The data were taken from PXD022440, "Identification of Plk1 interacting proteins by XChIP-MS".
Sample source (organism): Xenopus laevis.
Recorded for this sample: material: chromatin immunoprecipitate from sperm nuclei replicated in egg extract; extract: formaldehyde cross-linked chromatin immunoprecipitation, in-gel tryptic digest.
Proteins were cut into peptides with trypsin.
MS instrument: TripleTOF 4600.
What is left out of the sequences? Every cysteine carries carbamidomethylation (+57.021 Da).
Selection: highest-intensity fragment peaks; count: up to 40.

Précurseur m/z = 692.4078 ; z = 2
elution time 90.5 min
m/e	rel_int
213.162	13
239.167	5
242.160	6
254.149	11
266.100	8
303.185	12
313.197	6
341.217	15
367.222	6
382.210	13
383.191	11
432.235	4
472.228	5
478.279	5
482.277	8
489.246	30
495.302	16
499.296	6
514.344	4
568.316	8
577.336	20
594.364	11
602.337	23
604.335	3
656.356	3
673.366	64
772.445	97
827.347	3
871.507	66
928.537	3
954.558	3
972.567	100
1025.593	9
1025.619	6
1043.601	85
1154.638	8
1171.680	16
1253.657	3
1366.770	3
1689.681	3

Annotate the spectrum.
b2 213.162, y3 303.185, b3 341.217, y5-NH3 472.228, y5 489.246, b5-H2O 495.302, y12-H2O(2+) 577.336, b6-H2O 594.364, y6 602.337, y7 673.366, y8 772.445, y9 871.507, y10-H2O 954.558, y10 972.567, y11-H2O 1025.593, y11 1043.601, y12-NH3 1154.638

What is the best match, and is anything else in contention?
VLQATVVAIGEGAR
Conf.: 99%

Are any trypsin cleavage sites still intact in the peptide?
None.

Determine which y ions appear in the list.
y3, y5, y6, y7, y8, y9, y10 and y11.